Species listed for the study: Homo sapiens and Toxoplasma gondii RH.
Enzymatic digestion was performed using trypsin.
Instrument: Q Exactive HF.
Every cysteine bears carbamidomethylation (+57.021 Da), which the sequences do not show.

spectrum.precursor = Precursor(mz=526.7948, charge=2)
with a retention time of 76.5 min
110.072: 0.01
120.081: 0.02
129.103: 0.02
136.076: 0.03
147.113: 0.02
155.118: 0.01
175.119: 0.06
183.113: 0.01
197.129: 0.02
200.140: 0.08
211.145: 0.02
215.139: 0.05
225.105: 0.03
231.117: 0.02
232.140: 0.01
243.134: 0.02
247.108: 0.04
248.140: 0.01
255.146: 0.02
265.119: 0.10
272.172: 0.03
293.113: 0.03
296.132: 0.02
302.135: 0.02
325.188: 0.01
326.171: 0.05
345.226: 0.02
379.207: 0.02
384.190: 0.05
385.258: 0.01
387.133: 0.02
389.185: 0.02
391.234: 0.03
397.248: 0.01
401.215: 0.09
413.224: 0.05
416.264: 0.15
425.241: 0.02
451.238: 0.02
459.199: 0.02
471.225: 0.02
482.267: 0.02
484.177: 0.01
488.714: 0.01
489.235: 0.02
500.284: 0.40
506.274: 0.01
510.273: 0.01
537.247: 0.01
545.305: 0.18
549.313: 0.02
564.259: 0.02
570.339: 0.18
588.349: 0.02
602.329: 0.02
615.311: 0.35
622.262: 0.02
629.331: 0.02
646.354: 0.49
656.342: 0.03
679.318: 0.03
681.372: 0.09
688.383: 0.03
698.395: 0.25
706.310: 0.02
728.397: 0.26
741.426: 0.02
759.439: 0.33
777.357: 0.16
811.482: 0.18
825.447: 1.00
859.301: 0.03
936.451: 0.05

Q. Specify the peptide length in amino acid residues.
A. Residue count: 9.

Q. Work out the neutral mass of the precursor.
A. Result 1051.575 Da; calc: (m/z − 1.00728) × 2.

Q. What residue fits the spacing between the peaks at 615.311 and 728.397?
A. Gap 113.086: leucine or isoleucine (L/I), residue mass 113.084.

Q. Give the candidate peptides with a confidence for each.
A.
1) NLPLDVPER, 0.90

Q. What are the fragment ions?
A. y1 = 175.119 | internal VP = 197.129 | a2 = 200.140 | internal LP = 211.145 | b3 = 325.188 | internal PLD = 326.171 | y3-NH3 = 384.190 | y3 = 401.215 | y7 2+ = 413.224 | internal PLDV = 425.241 | y4 = 500.284 | y5 = 615.311 | y6 = 728.397 | y7 = 825.447
Likely interfering peptide: EYLTEALGR, 2+, precursor 526.28. Ions: y2 = 232.140 | b2 = 293.113 | y3 = 345.226 | y4 = 416.264 | y5 = 545.305 | y6 = 646.354 | y7 = 759.439